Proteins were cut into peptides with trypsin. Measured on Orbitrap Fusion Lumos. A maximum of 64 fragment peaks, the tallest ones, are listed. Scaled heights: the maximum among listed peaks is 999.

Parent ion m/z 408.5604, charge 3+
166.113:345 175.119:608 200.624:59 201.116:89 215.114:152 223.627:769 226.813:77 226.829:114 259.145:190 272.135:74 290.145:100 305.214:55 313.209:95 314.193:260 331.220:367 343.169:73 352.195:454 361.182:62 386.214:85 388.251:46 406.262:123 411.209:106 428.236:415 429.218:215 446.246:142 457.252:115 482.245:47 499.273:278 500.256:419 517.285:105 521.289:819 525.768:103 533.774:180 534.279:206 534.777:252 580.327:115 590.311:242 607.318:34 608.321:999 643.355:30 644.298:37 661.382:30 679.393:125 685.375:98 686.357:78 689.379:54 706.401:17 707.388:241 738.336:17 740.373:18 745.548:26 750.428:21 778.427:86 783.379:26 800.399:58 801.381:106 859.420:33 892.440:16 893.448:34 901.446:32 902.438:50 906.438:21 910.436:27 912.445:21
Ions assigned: 175.119 (y1), 331.220 (y2), 166.113 (y2++), 446.246 (y3), 223.627 (y3++), 517.285 (y4), 259.145 (y4++), 352.195 (y6++), 406.262 (b1), 521.289 (b2), 608.321 (b3), 707.388 (b4), 778.427 (b5), 893.448 (b6), 313.209 (y2-H2O), 314.193 (y2-NH3), 428.236 (y3-H2O), 429.218 (y3-NH3), 215.114 (y3-NH3++), 499.273 (y4-H2O), 500.256 (y4-NH3), 685.375 (y6-H2O), 686.357 (y6-NH3), 800.399 (y7-H2O), 801.381 (y7-NH3), 590.311 (b3-H2O), 689.379 (b4-H2O), 580.327 (a3), 679.393 (a4), 750.428 (a5), 272.135 (int. N(deam)R), 305.214 (intact tag)
Proposed peptide: (tmtpro)-TDSVAN(deam)RR
Estimated probability: 0.99
Alternative assignments: n/a
Monoisotopic mass: 1222.6591 Da; Error: +0.3 ppm; Matched intensity: 79%; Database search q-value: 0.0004; Order not shown by the fragments: none